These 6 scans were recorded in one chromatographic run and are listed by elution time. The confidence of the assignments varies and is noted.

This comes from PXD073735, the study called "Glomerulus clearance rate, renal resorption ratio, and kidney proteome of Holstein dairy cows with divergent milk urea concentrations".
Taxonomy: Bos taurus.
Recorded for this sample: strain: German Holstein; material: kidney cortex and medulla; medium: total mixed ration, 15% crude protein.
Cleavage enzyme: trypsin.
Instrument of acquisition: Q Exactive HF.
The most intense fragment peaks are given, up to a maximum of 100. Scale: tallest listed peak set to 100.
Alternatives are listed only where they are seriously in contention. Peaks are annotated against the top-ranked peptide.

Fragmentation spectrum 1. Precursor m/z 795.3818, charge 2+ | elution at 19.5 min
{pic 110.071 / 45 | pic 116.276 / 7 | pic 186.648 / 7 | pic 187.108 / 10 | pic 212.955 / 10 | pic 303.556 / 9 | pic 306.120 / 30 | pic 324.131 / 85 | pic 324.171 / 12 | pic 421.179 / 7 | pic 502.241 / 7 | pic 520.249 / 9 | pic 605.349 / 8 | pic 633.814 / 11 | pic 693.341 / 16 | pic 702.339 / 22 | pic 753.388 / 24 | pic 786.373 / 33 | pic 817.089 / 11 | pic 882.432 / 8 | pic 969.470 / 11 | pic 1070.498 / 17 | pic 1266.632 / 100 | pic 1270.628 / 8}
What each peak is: [(1266.632, "y12+"), (324.131, "b3+"), (110.071, "imm. H"), (786.373, "precursor-H2O++"), (306.120, "b3-H2O+"), (753.388, "y7+"), (702.339, "b13++"), (1070.498, "y10+"), (693.341, "y13-H2O++"), (969.470, "y9+"), (633.814, "y12++"), (187.108, "y2+"), (520.249, "b5+"), (882.432, "y8+"), (502.241, "b5-H2O+"), (421.179, "b4+")]
Potential peptides:
#1 EGHPVTSEPSRPEPA	99%
Modified residues: none | Monoisotopic mass: 1588.7481 Da | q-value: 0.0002 | Specificity: one end was not made by the enzyme

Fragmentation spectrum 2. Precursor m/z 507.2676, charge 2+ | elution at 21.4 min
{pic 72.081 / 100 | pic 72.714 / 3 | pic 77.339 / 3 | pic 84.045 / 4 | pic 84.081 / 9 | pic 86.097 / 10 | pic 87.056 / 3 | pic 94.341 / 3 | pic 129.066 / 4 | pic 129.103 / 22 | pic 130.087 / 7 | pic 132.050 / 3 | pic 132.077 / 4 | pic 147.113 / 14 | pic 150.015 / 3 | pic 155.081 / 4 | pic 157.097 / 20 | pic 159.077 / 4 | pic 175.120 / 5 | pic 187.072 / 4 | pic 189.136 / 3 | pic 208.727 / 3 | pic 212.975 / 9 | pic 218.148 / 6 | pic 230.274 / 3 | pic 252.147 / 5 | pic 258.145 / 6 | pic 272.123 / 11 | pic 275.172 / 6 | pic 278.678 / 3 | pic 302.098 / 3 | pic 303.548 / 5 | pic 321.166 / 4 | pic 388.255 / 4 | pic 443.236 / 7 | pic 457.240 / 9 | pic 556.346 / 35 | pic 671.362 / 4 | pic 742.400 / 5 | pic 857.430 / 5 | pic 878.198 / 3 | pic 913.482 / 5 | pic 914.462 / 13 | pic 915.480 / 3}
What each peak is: [(72.081, "imm. V"), (556.346, "y5+"), (129.103, "a2+"), (157.097, "b2+"), (147.113, "y1+"), (914.462, "y9+"), (272.123, "b3+"), (86.097, "imm. L/I"), (84.081, "imm. K-NH3"), (130.087, "y1-NH3+"), (275.172, "y2+"), (258.145, "y2-NH3+"), (857.430, "y8+"), (742.400, "y7+"), (388.255, "y3+"), (671.362, "y6+"), (84.045, "imm. Q-NH3"), (187.072, "internal-DA"), (159.077, "internal-DA-CO"), (302.098, "internal-DAN[Deamidated]"), (278.678, "y5++")]
Potential peptides:
#1 VGDAN[Deamidated]PALQK	99%
Modified residues: deamidation on N5 | Monoisotopic mass: 1012.5189 Da | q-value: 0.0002

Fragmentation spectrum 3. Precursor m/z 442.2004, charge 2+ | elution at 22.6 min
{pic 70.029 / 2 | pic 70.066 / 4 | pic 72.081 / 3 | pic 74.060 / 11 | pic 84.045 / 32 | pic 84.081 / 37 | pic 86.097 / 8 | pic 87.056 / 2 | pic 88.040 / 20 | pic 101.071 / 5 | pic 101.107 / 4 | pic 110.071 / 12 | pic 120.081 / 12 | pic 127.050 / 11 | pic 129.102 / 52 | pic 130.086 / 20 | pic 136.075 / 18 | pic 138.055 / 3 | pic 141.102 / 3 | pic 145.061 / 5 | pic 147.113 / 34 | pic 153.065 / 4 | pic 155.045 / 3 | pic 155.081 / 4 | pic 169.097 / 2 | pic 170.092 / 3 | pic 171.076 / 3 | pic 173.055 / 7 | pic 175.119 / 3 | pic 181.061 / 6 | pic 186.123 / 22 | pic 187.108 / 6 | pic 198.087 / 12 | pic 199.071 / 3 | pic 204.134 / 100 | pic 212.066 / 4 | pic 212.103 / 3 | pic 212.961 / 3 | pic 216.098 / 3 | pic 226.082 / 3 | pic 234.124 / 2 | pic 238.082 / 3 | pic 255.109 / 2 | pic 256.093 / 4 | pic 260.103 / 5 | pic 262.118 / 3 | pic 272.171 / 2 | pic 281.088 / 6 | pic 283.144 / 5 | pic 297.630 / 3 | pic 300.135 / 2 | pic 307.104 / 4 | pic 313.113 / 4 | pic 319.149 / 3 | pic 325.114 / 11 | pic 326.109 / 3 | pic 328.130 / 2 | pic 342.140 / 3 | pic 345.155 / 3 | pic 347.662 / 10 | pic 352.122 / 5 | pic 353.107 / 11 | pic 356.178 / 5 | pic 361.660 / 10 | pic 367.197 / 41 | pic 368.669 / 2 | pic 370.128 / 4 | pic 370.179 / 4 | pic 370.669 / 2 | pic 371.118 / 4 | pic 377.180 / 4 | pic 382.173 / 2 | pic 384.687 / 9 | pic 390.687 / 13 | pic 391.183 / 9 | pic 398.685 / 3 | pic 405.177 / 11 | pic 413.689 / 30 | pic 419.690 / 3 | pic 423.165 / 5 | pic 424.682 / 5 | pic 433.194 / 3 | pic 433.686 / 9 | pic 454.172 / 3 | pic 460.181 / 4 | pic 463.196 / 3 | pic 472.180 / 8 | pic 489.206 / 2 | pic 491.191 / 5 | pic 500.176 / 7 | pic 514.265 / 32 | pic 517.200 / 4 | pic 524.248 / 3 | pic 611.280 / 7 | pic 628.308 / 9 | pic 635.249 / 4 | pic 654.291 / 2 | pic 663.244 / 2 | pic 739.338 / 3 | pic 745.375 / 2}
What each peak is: [(204.134, "y2+"), (129.102, "y1-H2O+"), (367.197, "y3+"), (84.081, "imm. K-NH3"), (147.113, "y1+"), (514.265, "y4+"), (413.689, "y7++"), (186.123, "y2-H2O+"), (130.086, "y1-NH3+"), (88.040, "imm. D"), (136.075, "imm. Y"), (198.087, "internal-T[Dehydrated]N"), (120.081, "imm. F"), (405.177, "y7-NH3++"), (353.107, "b4-NH3+"), (347.662, "y6-NH3++"), (628.308, "y5+"), (433.686, "precursor-NH3++"), (611.280, "y5-NH3+"), (173.055, "b2+"), (500.176, "b5-NH3+"), (187.108, "y2-NH3+"), (181.061, "internal-DT[Dehydrated]-H2O"), (356.178, "y6++"), (352.122, "b4-H2O+"), (145.061, "a2+"), (517.200, "b5+"), (313.113, "internal-DT[Dehydrated]N"), (101.107, "imm. K"), (256.093, "b3+"), (460.181, "internal-DT[Dehydrated]NF"), (262.118, "internal-NF"), (171.076, "internal-DT[Dehydrated]-CO"), (199.071, "internal-DT[Dehydrated]"), (170.092, "internal-T[Dehydrated]N-CO"), (345.155, "internal-T[Dehydrated]NF"), (433.194, "precursor-H2O++"), (238.082, "b3-H2O+"), (155.045, "b2-H2O+"), (87.056, "imm. N"), (234.124, "internal-NF-CO"), (663.244, "b6-NH3+"), (489.206, "a5+")]
Potential peptides:
#1 GDT[Dehydrated]NFYGK	85%
Modified residues: dehydration on T3 | Monoisotopic mass: 882.3872 Da | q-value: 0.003

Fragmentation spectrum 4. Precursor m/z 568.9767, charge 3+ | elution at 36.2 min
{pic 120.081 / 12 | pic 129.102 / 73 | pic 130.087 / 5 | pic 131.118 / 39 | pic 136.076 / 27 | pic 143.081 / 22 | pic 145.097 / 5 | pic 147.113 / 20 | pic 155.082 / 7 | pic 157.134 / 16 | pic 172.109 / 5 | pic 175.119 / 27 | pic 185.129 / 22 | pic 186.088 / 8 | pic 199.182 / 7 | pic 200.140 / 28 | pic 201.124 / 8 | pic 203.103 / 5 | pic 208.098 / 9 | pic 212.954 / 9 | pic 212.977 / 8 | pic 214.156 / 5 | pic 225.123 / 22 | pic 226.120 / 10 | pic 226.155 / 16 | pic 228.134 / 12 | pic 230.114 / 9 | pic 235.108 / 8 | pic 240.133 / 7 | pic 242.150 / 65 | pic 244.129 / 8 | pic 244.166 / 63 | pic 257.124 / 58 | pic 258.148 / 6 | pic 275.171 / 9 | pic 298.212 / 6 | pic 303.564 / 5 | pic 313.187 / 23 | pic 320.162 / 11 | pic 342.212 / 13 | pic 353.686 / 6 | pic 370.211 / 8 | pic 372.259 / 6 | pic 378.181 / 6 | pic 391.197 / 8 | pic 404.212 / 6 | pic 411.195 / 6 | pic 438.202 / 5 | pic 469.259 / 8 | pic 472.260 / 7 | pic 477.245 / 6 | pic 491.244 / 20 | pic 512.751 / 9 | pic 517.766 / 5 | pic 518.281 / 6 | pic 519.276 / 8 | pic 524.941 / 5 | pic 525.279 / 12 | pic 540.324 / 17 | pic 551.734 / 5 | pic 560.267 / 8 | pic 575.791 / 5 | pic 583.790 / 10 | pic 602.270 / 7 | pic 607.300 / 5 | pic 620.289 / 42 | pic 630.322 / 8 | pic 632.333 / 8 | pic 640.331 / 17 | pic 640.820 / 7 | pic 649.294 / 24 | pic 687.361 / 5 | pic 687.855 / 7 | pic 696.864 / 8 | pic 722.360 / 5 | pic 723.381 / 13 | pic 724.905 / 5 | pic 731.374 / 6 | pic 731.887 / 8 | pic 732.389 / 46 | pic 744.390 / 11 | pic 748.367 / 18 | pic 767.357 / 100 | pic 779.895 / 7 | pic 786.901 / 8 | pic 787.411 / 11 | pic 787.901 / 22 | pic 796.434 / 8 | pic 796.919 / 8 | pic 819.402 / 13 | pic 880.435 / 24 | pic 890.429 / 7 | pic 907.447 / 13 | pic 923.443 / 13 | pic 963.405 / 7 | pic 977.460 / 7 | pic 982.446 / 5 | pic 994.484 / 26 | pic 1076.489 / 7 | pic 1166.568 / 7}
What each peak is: nothing assigned
Potential peptides: unknown

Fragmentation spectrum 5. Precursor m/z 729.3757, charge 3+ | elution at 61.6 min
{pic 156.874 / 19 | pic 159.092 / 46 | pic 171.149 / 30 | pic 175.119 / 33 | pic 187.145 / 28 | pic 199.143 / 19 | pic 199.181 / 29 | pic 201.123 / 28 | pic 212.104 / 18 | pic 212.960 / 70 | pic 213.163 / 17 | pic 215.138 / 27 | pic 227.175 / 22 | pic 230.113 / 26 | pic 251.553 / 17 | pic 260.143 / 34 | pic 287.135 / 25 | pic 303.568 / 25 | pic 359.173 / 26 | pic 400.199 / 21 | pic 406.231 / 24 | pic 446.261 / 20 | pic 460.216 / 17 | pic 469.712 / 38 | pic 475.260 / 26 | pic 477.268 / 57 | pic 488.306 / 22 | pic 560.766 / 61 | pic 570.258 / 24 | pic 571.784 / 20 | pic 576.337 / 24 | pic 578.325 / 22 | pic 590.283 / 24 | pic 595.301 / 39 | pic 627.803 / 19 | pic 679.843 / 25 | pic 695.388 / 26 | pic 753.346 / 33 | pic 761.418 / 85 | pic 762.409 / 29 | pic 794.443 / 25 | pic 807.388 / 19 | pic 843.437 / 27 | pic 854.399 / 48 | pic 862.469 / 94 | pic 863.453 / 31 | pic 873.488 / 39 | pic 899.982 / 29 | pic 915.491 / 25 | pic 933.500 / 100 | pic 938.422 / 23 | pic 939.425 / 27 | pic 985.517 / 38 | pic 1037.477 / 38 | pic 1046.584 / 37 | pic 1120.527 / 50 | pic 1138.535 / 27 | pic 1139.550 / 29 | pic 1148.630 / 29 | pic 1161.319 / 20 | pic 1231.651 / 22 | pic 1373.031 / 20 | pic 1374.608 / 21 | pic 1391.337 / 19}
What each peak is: [(933.500, "y10+"), (862.469, "y9+"), (761.418, "y8+"), (560.766, "b10-H2O++"), (477.268, "y5+"), (1120.527, "b10-H2O+"), (595.301, "b5+"), (469.712, "b8++"), (1037.477, "b9+"), (1046.584, "y11+"), (260.143, "a2+"), (1138.535, "b10+"), (939.425, "b8+ isotope"), (359.173, "b3+"), (230.113, "internal-ATG"), (915.491, "y10-H2O+"), (287.135, "internal-TGQ"), (576.337, "y6+"), (406.231, "y4+"), (938.422, "b8+"), (807.388, "b7+"), (212.104, "internal-ATG-H2O")]
Potential peptides:
#1 C[Propionamide]LAVHPDMVTIATGQVAGTTK isolated at M+2	99%
Modified residues: propionamide on C1 | Monoisotopic mass: 2183.1079 Da | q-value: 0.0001

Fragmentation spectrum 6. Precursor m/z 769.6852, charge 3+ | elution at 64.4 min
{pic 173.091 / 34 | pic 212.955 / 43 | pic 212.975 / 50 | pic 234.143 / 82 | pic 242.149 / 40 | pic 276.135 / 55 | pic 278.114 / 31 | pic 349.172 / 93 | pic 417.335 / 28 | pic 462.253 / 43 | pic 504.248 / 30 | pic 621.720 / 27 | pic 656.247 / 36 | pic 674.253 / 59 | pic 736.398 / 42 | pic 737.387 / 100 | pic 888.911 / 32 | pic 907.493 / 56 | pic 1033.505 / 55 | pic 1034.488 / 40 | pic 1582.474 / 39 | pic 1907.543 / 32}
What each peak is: [(737.387, "y6+"), (349.172, "y3+"), (234.143, "y2+"), (907.493, "y8+"), (462.253, "y4+"), (173.091, "b2+")]
Potential peptides:
#1 ATNYNPGSESTDYGIFQIN[Deamidated]SK	90%
Modified residues: deamidation on N19 | Monoisotopic mass: 2306.0339 Da | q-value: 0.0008